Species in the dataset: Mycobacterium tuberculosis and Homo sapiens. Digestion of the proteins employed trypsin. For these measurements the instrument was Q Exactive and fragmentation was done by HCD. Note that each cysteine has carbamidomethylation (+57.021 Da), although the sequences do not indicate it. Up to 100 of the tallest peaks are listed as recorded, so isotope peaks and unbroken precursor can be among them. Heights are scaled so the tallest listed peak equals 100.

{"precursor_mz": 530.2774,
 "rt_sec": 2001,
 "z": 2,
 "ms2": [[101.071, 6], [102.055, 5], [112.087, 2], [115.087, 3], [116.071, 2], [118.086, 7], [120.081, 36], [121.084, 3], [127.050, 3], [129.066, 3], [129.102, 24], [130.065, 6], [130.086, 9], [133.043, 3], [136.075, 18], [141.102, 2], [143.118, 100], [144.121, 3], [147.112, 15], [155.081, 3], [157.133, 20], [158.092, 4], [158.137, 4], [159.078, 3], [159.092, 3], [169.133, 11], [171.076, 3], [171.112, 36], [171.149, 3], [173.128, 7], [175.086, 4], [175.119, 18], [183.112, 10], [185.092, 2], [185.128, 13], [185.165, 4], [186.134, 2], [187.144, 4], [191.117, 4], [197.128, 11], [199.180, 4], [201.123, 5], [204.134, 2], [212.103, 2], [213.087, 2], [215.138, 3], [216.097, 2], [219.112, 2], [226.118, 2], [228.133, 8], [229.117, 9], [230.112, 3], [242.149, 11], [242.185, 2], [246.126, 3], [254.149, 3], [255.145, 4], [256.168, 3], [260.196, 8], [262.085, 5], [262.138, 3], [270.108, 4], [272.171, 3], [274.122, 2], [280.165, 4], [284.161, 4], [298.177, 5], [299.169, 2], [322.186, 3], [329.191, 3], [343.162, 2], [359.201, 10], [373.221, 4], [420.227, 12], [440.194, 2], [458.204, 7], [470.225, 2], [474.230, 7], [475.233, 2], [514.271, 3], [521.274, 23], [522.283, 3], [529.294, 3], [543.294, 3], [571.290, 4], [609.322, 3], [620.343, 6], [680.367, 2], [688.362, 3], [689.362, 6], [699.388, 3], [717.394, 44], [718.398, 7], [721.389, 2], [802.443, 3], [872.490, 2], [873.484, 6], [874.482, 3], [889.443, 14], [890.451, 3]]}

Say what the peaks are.
129.102 (y1-H2O); 130.086 (y1-NH3); 133.043 (imm(C(cam))); 143.118 (a2); 144.121 (a2 isotope); 147.112 (y1); 169.133 (int(PV-CO)); 171.112 (b2); 173.128 (int(VT-CO)); 183.112 (int(VT-H2O)); 185.092 (int(DP-CO)); 197.128 (int(PV)); 201.123 (int(VT)); 213.087 (int(DP)); 228.133 (b3); 242.185 (y2-H2O); 246.126 (int(CL-CO)); 260.196 (y2); 262.085 (int(TC)); 270.108 (int(GDP)); 274.122 (int(CL)); 280.165 (int(PVT-H2O)); 298.177 (int(PVT)); 343.162 (b4); 359.201 (y6++); 420.227 (y3); 458.204 (int(PVTC)); 521.274 (y4); 522.283 (y4 isotope); 571.290 (int(PVTCL)); 620.343 (y5); 699.388 (y6-H2O); 717.394 (y6); 718.398 (y6 isotope); 889.443 (y8); 890.451 (y8 isotope)

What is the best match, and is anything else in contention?
GIGDPVTCLK
Est. probability: 99%